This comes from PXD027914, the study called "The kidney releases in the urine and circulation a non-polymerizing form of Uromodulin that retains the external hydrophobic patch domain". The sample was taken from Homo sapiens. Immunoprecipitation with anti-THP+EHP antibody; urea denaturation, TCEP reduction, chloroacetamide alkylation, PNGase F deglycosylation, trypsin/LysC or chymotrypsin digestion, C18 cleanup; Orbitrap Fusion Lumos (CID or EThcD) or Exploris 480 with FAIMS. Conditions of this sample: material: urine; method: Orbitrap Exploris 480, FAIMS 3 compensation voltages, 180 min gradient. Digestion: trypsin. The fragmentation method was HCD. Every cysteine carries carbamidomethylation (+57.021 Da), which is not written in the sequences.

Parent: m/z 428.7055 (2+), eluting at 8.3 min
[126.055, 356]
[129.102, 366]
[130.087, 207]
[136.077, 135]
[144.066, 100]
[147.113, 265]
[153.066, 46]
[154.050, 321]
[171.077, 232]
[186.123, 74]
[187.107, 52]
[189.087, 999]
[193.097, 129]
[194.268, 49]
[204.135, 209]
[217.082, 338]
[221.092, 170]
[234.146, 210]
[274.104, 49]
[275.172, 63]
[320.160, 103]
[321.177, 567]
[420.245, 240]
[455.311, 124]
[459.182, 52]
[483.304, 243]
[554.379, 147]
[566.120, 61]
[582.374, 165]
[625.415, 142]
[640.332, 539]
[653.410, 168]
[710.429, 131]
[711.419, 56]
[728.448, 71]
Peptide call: SEGYVSSK [99%]
Chemical formula: C36H57N9O15
Calculated monoisotopic mass: 855.3974 Da
Intensity explained: 61%
Backbone bonds with an ion: 6 of 7
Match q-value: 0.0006
Precursor neutral mass: 855.396 Da
Specificity: one end was not made by the enzyme
Residues the ladder does not order: S1-E2
Peak labels:
129.102,y1-H2O
130.087,y1-NH3
136.077,imm Y
147.113,y1
187.107,internal VS
189.087,a2
193.097,internal GY-CO
217.082,b2
221.092,internal GY
234.146,y2
274.104,b3
320.160,internal GYV
321.177,y3
420.245,y4
640.332,y6